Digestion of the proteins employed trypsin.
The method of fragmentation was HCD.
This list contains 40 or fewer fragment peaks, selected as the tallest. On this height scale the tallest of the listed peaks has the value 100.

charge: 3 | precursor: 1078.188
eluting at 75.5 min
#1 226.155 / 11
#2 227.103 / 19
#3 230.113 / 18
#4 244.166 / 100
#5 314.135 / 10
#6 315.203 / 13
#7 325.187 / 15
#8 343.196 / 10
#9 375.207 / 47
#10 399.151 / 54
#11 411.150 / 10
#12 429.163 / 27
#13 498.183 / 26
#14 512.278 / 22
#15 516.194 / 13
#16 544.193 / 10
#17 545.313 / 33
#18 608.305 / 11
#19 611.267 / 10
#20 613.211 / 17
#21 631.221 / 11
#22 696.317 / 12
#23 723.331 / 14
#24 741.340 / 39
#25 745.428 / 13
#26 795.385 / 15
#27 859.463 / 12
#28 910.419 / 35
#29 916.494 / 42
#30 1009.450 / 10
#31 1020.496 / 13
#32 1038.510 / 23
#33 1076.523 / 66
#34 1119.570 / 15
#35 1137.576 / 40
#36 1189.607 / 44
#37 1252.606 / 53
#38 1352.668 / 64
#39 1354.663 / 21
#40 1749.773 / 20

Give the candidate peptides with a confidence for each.
AGTLPDADPSLVDPESDSIYLC[Carbamidomethyl]GNSLGLMPK
Confidence in the match: almost certain

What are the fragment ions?
244.166 y2, 375.207 y3, 545.313 y5, 745.428 y7, 859.463 y8, 916.494 y9, 1076.523 y10, 1189.607 y11, 1352.668 y12, 230.113 b3, 343.196 b4, 741.340 b8, 1038.510 b11, 1137.576 b12, 1252.606 b13, 226.155 y2-H2O, 325.187 b4-H2O, 608.305 b7-H2O, 723.331 b8-H2O, 1020.496 b11-H2O, 1119.570 b12-H2O, 1749.773 b18-H2O, 315.203 a4, 227.103 int(PE), 314.135 int(PES), 399.151 int(PDAD), 429.163 int(DPES), 516.194 int(PESDS)

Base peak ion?
It is y2 at m/z 244.166: the last 2 residues (PK), charge 1+.

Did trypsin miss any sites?
No missed cleavages.

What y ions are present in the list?
y2, y3, y5, y7, y8, y9, y10, y11 and y12.

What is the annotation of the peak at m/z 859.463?
m/z 859.463 is y8: the last 8 residues (NSLGLMPK), charge 1+.